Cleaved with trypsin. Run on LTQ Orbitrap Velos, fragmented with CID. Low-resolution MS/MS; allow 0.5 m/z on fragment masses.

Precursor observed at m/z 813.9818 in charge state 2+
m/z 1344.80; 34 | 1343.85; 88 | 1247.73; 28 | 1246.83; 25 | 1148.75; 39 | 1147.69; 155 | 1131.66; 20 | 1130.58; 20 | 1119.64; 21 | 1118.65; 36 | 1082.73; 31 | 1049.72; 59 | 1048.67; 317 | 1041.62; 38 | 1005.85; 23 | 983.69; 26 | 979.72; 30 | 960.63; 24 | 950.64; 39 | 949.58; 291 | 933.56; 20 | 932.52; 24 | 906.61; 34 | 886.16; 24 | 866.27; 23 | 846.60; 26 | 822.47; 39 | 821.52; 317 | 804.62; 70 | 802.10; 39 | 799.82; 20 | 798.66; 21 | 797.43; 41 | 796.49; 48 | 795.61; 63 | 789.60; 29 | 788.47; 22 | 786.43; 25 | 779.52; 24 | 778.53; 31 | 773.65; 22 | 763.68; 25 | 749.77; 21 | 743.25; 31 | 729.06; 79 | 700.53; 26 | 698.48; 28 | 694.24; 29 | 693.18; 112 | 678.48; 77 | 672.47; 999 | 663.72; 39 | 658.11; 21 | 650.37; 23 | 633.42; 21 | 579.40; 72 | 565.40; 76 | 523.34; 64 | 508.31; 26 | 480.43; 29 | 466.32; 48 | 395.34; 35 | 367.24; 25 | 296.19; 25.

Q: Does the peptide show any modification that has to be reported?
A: No, none.

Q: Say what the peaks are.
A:
m/z 821.52: y7
m/z 949.58: y8 +Q
m/z 1048.67: y9 +V
m/z 1147.69: y10 +V
m/z 1246.83: y11 +V
m/z 1343.85: y12 +P
m/z 672.47: y12++
m/z 729.06: y13++ +I
m/z 480.43: b5
m/z 579.40: b6 +V
m/z 678.48: b7 +V
m/z 932.52: y8-NH3
m/z 788.47: b8-H2O
m/z 789.60: b8-NH3
m/z 822.47: y7 13C
m/z 950.64: y8 13C
m/z 1344.80: y12 13C

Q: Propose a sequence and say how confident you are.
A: LGIPVVVQPSSVIYR 99%

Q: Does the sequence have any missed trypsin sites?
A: The peptide contains none.